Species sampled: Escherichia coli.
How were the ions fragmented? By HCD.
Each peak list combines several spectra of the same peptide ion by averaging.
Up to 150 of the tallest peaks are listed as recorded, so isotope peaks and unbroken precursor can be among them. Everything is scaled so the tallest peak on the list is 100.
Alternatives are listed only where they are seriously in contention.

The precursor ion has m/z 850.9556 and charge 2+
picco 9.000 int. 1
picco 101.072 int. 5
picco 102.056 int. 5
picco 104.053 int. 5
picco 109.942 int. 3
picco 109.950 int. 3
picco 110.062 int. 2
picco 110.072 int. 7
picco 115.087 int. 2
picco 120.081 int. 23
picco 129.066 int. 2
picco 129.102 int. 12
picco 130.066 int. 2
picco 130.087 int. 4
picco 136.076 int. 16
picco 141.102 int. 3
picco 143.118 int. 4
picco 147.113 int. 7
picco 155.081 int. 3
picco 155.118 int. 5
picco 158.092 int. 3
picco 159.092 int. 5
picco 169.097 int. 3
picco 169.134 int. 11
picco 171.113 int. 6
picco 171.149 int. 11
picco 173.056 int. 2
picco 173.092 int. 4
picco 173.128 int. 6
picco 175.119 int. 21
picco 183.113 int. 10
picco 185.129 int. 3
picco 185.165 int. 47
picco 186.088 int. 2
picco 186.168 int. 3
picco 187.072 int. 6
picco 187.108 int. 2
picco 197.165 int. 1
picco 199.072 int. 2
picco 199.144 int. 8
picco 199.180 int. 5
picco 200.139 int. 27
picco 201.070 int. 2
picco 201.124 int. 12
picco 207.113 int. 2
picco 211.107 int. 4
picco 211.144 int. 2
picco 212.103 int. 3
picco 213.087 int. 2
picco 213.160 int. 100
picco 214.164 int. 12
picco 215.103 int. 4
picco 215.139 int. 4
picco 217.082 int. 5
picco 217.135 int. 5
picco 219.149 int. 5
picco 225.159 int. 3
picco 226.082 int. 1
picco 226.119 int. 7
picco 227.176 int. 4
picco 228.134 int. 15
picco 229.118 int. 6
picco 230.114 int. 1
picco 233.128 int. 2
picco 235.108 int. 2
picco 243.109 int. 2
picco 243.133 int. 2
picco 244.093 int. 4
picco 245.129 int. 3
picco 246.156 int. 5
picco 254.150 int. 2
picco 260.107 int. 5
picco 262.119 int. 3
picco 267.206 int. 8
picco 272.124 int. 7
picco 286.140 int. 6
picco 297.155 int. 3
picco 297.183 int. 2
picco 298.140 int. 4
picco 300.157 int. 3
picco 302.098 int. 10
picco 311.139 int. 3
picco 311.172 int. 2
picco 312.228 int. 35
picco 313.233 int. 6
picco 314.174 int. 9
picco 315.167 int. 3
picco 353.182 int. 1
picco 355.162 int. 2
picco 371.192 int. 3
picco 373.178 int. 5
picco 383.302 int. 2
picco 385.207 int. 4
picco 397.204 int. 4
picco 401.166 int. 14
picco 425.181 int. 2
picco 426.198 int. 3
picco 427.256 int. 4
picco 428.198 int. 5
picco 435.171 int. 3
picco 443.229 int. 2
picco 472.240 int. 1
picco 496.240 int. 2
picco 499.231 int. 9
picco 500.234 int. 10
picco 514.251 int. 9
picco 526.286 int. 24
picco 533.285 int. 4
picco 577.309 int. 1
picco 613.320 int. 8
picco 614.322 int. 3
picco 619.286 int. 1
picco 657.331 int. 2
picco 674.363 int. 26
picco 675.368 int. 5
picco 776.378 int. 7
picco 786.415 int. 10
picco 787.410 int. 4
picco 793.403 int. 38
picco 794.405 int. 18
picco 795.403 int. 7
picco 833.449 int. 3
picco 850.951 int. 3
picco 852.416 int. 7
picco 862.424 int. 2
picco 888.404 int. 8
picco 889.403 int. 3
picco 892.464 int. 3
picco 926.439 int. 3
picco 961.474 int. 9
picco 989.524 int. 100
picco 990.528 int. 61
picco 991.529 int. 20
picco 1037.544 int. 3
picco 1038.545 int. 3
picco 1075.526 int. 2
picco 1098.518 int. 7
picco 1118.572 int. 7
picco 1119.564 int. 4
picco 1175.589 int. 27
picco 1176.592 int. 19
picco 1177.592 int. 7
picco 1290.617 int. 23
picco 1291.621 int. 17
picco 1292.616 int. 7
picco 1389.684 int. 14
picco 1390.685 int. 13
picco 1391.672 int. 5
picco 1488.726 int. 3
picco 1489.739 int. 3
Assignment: VLVVDGEPVPYC(+71.04)LAR, 99%
Chemical formula: C77H125N19O22S
Bonds covered: 11 of 14
Protein's organism: Escherichia coli
Assignments: 213.160 is b2 | 989.524 is y8 | 990.528 is y8 iso1 | 185.165 is a2 | 793.403 is y6 | 312.228 is b3 | 1175.589 is y10 | 1290.617 is y11 | 175.119 is y1 | 991.529 is y8 iso2 | 1176.592 is y10 iso1 | 794.405 is y6 iso1 | 1291.621 is y11 iso1 | 136.076 is imm Y | 401.166 is int. VDGE | 1389.684 is y12 | 1390.685 is y12 iso1 | 214.164 is b2 iso1 | 171.149 is int. VV-CO | 302.098 is int. DGE | 314.174 is int. VVD | 199.144 is int. VV | 1292.616 is y11 iso2 | 776.378 is y6-NH3 | 1177.592 is y10 iso2 | 795.403 is y6 iso2 | 272.124 is int. VDG | 1118.572 is y9 | 187.072 is int. GE | 313.233 is b3 iso1 | 1391.672 is y12 iso2 | 246.156 is y2 | 102.056 is imm E | 215.103 is int. VD | 427.256 is int. LVVD | 1119.564 is y9 iso1 | 533.285 is y4 | 435.171 is int. PYC(+71.04) | 158.092 is y1-NH3 | 850.951 is precursor++ | 892.464 is y7 | 186.168 is a2 iso1 | 185.129 is int. LA | 371.192 is int. VVDG | 187.108 is int. VD-CO | 173.056 is int. DG | 619.286 is int. PYC(+71.04)LA